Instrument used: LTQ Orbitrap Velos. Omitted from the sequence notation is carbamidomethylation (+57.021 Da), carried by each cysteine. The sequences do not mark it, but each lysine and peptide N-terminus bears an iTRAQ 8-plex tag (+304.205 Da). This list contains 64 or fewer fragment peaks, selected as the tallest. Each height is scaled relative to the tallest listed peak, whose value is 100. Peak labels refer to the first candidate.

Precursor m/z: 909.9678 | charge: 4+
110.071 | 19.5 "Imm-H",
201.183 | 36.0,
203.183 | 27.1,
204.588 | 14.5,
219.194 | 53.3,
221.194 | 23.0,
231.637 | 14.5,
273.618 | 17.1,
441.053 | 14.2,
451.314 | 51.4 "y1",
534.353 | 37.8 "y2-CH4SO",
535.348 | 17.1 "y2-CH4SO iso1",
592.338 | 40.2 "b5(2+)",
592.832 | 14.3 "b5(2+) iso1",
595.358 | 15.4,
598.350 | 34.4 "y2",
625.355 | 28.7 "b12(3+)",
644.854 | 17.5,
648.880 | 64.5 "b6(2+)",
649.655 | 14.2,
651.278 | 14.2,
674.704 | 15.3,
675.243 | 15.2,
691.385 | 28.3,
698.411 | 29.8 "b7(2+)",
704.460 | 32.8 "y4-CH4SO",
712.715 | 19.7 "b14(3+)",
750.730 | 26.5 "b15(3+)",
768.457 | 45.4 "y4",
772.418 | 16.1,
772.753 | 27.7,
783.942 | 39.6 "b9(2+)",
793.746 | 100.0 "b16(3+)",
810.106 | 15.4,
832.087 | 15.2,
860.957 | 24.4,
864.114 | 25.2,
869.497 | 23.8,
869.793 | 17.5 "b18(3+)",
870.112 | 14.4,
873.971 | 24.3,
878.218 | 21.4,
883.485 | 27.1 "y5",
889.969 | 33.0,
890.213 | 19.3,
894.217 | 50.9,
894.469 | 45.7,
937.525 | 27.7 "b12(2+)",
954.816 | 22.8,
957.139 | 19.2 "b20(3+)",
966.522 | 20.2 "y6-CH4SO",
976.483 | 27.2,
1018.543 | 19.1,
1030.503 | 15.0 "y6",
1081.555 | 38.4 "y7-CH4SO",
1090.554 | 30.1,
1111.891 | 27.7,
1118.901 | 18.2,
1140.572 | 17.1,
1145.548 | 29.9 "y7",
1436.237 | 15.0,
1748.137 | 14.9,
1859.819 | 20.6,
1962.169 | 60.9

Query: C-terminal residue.
K = lysine.

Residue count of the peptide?
24 residues.

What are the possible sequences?
M(ox)KNNAIVGNIGHFDNEIDM(ox)DGLM(ox)K (secure)